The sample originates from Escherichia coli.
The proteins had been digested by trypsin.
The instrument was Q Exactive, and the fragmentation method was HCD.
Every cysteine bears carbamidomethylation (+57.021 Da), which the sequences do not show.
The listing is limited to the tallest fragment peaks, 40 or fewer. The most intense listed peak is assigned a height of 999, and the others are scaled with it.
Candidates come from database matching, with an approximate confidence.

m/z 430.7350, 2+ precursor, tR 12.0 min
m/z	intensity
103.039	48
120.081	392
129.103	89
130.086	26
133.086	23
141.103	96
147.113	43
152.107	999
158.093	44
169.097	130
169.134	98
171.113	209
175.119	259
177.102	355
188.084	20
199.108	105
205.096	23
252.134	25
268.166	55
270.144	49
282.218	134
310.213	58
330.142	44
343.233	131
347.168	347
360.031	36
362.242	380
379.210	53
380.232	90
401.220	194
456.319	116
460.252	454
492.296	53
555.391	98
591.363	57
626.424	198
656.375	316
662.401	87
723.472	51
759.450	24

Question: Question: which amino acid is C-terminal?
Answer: Arginine, written R.

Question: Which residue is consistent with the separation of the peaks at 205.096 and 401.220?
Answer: With a residue mass of 196.121, lysine (K) with crotonylation matches the gap of 196.124.

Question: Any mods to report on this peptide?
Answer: Yes. Present: crotonylation on K3.

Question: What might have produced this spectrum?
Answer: GFK(cr)IGDR, very high, 98%

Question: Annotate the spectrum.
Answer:
120.081 → imm. F
158.093 → y1-NH3
171.113 → internal IG
175.119 → y1
177.102 → a2
205.096 → b2
282.218 → internal K(cr)I-CO
310.213 → internal K(cr)I
330.142 → y3-NH3
347.168 → y3
401.220 → b3
460.252 → y4
656.375 → y5

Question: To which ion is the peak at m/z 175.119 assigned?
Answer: At m/z 175.119: y1, corresponding to the last residue (R), charge 1+.

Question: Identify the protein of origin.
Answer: L-threonine 3-dehydrogenase (tdh, Q8XEJ1), residues 78 to 84.